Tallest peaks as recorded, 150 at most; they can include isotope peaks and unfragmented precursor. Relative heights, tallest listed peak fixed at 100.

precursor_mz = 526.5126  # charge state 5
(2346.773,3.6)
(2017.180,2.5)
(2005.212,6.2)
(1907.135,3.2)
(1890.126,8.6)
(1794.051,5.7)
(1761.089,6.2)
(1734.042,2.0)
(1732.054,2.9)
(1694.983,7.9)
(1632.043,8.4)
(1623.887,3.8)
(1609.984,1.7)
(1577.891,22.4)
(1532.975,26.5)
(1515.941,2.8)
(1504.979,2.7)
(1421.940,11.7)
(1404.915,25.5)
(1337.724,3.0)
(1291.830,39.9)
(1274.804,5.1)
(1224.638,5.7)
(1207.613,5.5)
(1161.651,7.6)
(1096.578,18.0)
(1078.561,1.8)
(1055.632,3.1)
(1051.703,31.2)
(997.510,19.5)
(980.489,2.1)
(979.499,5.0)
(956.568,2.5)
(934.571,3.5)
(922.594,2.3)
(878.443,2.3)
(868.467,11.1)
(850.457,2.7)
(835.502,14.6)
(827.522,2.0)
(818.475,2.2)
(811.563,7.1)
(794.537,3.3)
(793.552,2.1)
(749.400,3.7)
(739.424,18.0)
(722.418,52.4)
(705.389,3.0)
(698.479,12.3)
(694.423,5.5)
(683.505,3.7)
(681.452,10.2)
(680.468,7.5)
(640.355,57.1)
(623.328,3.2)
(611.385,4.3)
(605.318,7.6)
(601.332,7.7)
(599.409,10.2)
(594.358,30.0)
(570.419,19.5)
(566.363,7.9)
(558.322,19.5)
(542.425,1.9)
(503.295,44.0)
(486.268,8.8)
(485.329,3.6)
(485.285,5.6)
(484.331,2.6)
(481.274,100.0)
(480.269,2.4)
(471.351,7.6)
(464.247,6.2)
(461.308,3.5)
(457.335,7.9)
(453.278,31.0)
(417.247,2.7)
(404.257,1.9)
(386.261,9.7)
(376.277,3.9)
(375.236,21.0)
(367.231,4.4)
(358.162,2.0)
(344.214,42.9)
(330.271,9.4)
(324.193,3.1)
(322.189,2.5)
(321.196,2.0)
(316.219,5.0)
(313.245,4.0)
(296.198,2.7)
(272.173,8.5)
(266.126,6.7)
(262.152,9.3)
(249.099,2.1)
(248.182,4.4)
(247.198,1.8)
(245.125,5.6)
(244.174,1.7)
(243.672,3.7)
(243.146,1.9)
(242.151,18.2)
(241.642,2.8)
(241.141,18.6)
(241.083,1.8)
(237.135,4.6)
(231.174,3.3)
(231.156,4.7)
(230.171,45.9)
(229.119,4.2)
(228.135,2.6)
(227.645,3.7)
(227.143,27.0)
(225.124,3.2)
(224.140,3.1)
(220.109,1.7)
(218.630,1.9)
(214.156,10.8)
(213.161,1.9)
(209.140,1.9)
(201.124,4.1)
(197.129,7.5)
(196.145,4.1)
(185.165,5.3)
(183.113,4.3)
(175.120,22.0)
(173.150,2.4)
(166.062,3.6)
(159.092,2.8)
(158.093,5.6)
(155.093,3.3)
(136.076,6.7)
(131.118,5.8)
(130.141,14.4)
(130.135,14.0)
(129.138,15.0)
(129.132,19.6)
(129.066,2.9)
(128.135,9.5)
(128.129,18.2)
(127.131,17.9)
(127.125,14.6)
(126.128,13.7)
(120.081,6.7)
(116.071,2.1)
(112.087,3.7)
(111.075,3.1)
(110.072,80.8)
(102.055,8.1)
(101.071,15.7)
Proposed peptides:
- (tmt)-NHIQLVK(tmt)LQVEEVHQLSR - 99%
Calculated monoisotopic mass: 2627.5277 Da
Mass error: -0.4 ppm
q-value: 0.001
Protein match: Diablo IAP-binding mitochondrial protein (DIABLO, Q9NR28)
Annotation: imm(Q) (101.071); imm(E) (102.055); imm(H) (110.072); imm(H) 13C (111.075); imm(R-NH3) (112.087); reporter ion (126.128); reporter ion (127.125); reporter ion (127.131); reporter ion (128.129); reporter ion (128.135); reporter ion (129.132); reporter ion (129.138); reporter ion (130.135); reporter ion (130.141); y1-NH3 (158.093); y1 (175.120); internal LS-H2O (183.113); internal LV-CO (185.165); internal LS (201.124); internal VH-CO (209.140); internal LV (213.161); internal IQ-CO (214.156); internal QV (228.135); internal VE (229.119); whole tag (230.171); whole tag 13C (231.174); internal VH (237.135); b2^2 (241.141); b2^2 13C (241.642); internal IQ (242.151); y4-H2O^2 (243.146); y2-NH3 (245.125); y2 (262.152); internal HQ (266.126); a1 (316.219); b1 (344.214); internal VEE (358.162); y3 (375.236); a2 (453.278); internal VK(tmt) (457.335); b2-NH3 (464.247); internal K(tmt)L (471.351); b2 (481.274); y4-H2O (485.285); y4-NH3 (486.268); y4 (503.295); a3 (566.363); internal LVK(tmt) (570.419); b3 (594.358); internal K(tmt)LQ (599.409); y5-NH3 (623.328); y5 (640.355); internal LVK(tmt)L (683.505); a4 (694.423); internal QLVK(tmt) (698.479); b4-NH3 (705.389); b4 (722.418); y6 (739.424); b5-NH3 (818.475); b5 (835.502); y7-H2O (850.457); y7 (868.467); b6 (934.571); y8-H2O (979.499); y8-NH3 (980.489); y8 (997.510); y9-H2O (1078.561); y9 (1096.578); y10-NH3 (1207.613); y10 (1224.638); b7-NH3 (1274.804); b7 (1291.830); y11 (1337.724); b8 (1404.915); a9 (1504.979); b9-NH3 (1515.941); b9 (1532.975); b10 (1632.043); y12 (1694.983); b11 (1761.089); y13 (1794.051); b12 (1890.126); y14 (1907.135); y15-H2O (2017.180)

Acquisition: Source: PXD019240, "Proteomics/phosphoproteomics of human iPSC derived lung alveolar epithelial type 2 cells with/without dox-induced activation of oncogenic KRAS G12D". Taxonomy: Homo sapiens. Conditions of this sample: strain: iPSC line with NKX2-1 GFP and SFTPC tdTomato reporters; material: iPSC-derived alveolar epithelial type 2 cells; genotype: doxycycline-inducible KRAS G12D in AAVS1; extract: whole proteome; tmt mix: doxycycline vs vehicle. Proteins were subjected to digestion with trypsin. Instrument used: Q Exactive HF-X. Fragment m/z values are singly charged equivalents where a charge could be assigned, and as recorded otherwise.